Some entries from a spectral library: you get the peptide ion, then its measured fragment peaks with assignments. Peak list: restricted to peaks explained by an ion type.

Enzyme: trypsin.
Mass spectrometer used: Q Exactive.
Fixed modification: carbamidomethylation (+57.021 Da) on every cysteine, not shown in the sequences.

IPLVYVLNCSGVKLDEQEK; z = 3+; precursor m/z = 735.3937
101.071 153 imm. Q
102.056 62 imm. E
129.103 398 y1-H2O
130.086 246 y1-NH3
133.043 56 imm. C(cam)
136.076 753 imm. Y
147.113 323 y1
183.150 795 a2
211.145 999 b2
258.146 78 y2-H2O
310.213 244 internal-PLV
324.230 73 b3
362.208 46 internal-VYV
376.224 718 internal-LVY
473.275 78 internal-PLVY
648.288 104 y5
760.371 164 y13 2+
889.460 112 y7
891.438 96 y15 2+
1045.545 77 y9
1132.569 93 y10
1406.653 77 y12
1519.738 81 y13
Confidence in the match: confident

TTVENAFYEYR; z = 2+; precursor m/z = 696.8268
120.081 999 imm. F
136.076 695 imm. Y
158.093 215 y1-NH3
173.129 170 internal-TV-CO
175.108 379 a2
175.119 333 y1
183.113 63 internal-TV-H2O
185.092 721 b2-H2O
191.119 74 internal-AF-CO
201.124 223 internal-TV
203.103 488 b2
219.113 94 internal-AF
229.118 168 internal-VE
244.093 83 internal-EN
284.161 286 b3-H2O
293.115 82 internal-YE
297.121 66 internal-ENA-H2O
315.131 74 internal-ENA
321.156 160 y2-NH3
333.156 83 internal-NAF
338.183 695 y2
343.163 42 internal-VEN
414.198 41 internal-VENA
440.183 59 internal-FYE
467.227 129 y3
613.263 76 y4-NH3
630.293 329 y4
777.356 521 y5
848.398 358 y6
945.407 142 y7-NH3
962.438 739 y7
1073.467 94 y8-H2O
1074.457 155 y8-NH3
1091.480 876 y8
1190.549 338 y9
Confidence in the match: confident

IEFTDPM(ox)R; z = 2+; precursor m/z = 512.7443
102.056 103 imm. E
120.081 300 imm. F
158.093 35 y1-NH3
175.120 213 y1
215.140 499 a2
243.134 237 b2
355.209 999 y3-CH4SO
401.198 26 y3-H2O
402.181 39 y3-NH3
419.208 431 y3
470.237 44 y4-CH4SO
534.234 29 y4
571.285 113 y5-CH4SO
635.279 58 y5
718.353 438 y6-CH4SO
782.352 86 y6
847.395 216 y7-CH4SO
911.388 12 y7
Confidence in the match: confident

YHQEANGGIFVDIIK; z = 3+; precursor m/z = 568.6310
101.071 28 imm. Q
102.056 58 imm. E
110.072 205 imm. H
120.081 999 imm. F
129.102 207 y1-H2O
130.086 168 y1-NH3
136.076 124 imm. Y
147.113 288 y1
201.124 121 internal-DI-CO
215.102 41 internal-VD
219.149 336 internal-FV-CO
229.118 117 internal-DI
233.165 59 internal-IF-CO
247.144 169 internal-FV
258.109 41 internal-QE
260.197 320 y2
261.159 52 internal-IF
266.124 73 internal-HQ
273.134 58 a2
301.130 466 b2
328.188 132 internal-VDI
362.171 742 internal-FVD
373.280 121 y3
429.189 250 b3
475.256 245 internal-IFVD
488.306 283 y4
558.230 155 b4
587.376 245 y5
629.264 116 b5
734.445 739 y6
782.318 28 b7-H2O
800.326 121 b7
839.336 58 b8-H2O
840.331 240 b8-NH3
847.524 65 y7
857.354 265 b8
970.435 49 b9
Confidence in the match: confident

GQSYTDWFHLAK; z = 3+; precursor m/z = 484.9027
110.071 242 imm. H
120.081 952 imm. F
129.102 137 y1-H2O
130.086 127 y1-NH3
136.076 999 imm. Y
147.113 209 y1
159.091 208 imm. W
169.061 206 b2-NH3
186.087 160 b2
218.150 92 y2
223.108 541 internal-SY-CO
223.154 61 internal-HL-CO
251.103 68 internal-SY
251.150 127 internal-HL
285.135 99 internal-FH
331.234 182 y3
398.219 56 internal-FHL
403.161 35 internal-TDW
468.293 96 y4
471.212 57 internal-WFH
584.298 33 internal-WFHL
586.237 44 internal-DWFH
615.361 119 y5
784.413 39 y6-NH3
916.463 64 y7
1017.520 123 y8
Confidence in the match: confident